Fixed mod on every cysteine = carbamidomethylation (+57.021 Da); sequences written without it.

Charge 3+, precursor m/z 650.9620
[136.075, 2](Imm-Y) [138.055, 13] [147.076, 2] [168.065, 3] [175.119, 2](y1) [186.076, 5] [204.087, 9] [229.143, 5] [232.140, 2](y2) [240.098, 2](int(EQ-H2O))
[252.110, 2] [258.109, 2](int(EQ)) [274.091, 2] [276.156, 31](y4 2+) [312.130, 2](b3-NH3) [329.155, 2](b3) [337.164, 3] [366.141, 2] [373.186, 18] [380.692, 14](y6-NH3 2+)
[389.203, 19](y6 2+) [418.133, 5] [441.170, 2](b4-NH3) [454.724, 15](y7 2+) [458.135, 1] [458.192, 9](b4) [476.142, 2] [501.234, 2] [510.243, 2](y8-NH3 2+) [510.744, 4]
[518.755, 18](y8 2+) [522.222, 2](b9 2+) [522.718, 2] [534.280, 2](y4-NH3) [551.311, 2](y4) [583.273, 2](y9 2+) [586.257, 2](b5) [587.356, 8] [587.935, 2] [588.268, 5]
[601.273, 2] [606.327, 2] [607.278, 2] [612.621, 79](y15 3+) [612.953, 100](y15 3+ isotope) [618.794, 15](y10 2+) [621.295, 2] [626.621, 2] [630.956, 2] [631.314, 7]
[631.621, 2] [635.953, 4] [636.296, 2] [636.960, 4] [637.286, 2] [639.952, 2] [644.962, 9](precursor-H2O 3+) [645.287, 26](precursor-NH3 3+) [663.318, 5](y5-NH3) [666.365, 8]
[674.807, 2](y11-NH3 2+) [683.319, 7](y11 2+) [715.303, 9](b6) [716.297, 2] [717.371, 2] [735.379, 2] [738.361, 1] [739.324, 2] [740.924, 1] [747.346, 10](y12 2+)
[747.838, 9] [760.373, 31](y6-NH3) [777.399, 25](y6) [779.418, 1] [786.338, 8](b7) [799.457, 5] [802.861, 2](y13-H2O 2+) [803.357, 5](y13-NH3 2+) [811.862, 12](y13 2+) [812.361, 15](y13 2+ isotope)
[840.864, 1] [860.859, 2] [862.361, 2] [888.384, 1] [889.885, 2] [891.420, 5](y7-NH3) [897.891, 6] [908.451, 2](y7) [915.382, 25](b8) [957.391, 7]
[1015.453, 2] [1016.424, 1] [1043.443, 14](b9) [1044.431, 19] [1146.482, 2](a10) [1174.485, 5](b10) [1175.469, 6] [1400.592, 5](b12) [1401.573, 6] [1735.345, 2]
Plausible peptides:
#1 DGREQEAEQMPEYRGR, 0.99
Modifications: none; Theoretical neutral mass: 1949.8650 Da; Precursor mass error: -0.4 ppm; Bond coverage: 12 of 15; Protein match: Butyrophilin subfamily 1 member A1 (BTN1A1, Q13410); Residues: 79-94; Species: Homo sapiens; Observed mass: 1949.864 Da; Residues whose order the peaks leave open: G2-R3, P11-E12, Y13-R14

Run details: This sample is of Homo sapiens origin. Sample conditions: material: breast milk. Peptides were generated by digestion with trypsin. Fragmented using HCD.